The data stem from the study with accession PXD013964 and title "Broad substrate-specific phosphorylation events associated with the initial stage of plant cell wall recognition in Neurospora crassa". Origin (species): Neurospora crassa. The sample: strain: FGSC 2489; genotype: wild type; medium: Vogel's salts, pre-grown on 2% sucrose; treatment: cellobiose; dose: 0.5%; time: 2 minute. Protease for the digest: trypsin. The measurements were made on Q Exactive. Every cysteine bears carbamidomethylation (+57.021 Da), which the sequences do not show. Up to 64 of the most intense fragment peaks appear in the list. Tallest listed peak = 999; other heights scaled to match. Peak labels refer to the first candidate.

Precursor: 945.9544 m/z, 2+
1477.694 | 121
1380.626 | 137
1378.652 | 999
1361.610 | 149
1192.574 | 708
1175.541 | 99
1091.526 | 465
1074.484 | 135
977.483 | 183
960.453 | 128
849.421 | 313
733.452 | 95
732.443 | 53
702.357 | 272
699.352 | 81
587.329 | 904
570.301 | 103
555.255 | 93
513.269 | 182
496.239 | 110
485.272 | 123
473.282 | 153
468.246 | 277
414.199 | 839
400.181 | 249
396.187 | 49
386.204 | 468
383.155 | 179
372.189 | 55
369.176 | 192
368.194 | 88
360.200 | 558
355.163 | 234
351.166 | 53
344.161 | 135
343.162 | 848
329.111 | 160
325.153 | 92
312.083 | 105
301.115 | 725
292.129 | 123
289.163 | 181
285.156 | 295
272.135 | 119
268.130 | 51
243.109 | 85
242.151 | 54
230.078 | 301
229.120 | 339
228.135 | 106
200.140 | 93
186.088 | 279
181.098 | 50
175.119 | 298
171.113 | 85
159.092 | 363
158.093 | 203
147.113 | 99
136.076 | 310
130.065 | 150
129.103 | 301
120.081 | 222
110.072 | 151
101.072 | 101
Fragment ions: [(175.119, "y1 +R"), (289.163, "y2 +N"), (360.200, "y3 +A"), (473.282, "y4 +I"), (587.329, "y5 +N"), (702.357, "y6 +D"), (849.421, "y7 +F"), (977.483, "y8 +Q"), (1091.526, "y9 +N"), (1192.574, "y10 +T"), (1378.652, "y11 +W"), (229.120, "b2 +LD"), (343.162, "b3 +N"), (414.199, "b4 +A"), (513.269, "b5 +V"), (699.352, "b6 +W"), (158.093, "y1-NH3"), (272.135, "y2-NH3"), (570.301, "y5-NH3"), (960.453, "y8-NH3"), (1175.541, "y10-NH3"), (325.153, "b3-H2O"), (396.187, "b4-H2O"), (496.239, "b5-NH3"), (386.204, "a4"), (485.272, "a5"), (171.113, "internal-AV"), (186.088, "internal-NA"), (200.140, "internal-NI-CO"), (228.135, "internal-NI"), (230.078, "internal-DN"), (243.109, "internal-NQ"), (285.156, "internal-NAV"), (301.115, "internal-DNA"), (400.181, "internal-DNAV"), (101.072, "Q immonium"), (120.081, "F immonium"), (159.092, "W immonium")]
Peptide: LDNAVWTNQFDNIANR (prob. 99%)
Elemental formula: C82H123N25O27
Theoretical neutral mass: 1889.9020 Da
Precursor error: -4.1 ppm
Source protein: Cysteine synthase 1 (cys-17, Q7RYW6)
Protein's organism: Neurospora crassa
Precursor neutral mass: 1889.894 Da